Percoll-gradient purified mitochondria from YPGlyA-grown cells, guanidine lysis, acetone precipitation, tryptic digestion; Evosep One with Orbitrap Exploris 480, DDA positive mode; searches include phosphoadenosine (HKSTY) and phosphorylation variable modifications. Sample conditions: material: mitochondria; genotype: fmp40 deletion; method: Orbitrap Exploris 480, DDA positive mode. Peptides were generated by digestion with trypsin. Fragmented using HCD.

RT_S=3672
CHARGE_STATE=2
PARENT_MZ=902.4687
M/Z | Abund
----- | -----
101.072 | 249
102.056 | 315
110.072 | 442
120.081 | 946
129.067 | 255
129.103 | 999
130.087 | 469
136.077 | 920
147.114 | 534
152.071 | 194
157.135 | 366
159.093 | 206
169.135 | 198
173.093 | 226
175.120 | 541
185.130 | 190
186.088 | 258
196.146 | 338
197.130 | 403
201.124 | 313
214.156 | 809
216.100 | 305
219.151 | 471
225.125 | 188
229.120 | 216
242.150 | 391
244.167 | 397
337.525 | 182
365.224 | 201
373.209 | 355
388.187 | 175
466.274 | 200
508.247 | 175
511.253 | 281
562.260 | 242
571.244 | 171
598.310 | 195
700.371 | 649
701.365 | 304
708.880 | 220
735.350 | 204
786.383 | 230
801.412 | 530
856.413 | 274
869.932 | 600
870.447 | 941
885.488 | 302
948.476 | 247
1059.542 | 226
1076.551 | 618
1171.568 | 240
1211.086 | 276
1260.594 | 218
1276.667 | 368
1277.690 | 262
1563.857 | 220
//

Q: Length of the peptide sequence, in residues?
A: Peptide length = 16 residues.

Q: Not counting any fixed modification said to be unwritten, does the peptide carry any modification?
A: No, nothing to report.

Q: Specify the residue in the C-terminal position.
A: Lysine (K)

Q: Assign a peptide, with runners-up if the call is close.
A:
1. QIANTSIQFTAYTAFK (near certain)

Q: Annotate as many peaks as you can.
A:
- a1, 101.072
- imm F, 120.081
- y1-H2O, 129.103
- y1-NH3, 130.087
- imm Y, 136.077
- y1, 147.114
- a2, 214.156
- b2-NH3, 225.125
- b2, 242.150
- y3, 365.224
- y4, 466.274
- b5-NH3, 511.253
- y6, 700.371
- y7, 801.412
- y8, 948.476
- y9-NH3, 1059.542
- y9, 1076.551
- y11, 1276.667

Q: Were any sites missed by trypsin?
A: No, none.